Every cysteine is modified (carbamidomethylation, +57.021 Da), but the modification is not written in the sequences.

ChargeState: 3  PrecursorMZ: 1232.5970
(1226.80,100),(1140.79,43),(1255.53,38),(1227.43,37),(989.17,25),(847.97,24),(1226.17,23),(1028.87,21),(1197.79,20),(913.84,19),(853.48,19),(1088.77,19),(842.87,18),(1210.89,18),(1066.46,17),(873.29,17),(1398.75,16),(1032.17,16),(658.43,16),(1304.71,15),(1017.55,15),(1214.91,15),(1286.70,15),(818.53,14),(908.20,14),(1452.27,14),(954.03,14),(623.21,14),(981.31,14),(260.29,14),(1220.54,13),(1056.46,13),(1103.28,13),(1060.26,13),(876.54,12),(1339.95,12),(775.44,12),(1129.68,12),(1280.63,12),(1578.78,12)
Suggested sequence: QMLQKVEITDGGDSDILTGDQIDRTELADFNEK isolated at M+1
Confidence in the match: tentative
Explained peaks: 260.29 b2, 818.53 y7-H2O or y22+++, 954.03 b26+++, 1066.46 y9, 1140.79 y20++, 1226.80 y22++, 1255.53 y23++, 1398.75 b13-NH3, 1578.78 y13

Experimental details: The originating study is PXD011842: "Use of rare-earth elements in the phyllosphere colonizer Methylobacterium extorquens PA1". Derived from Methylorubrum extorquens PA1. Experimental condition: strain: PA1; material: bacterial cells. The protease used was trypsin. Instrument: Orbitrap Fusion; fragmentation: HCD. Low-resolution MS/MS; allow 0.5 m/z on fragment masses.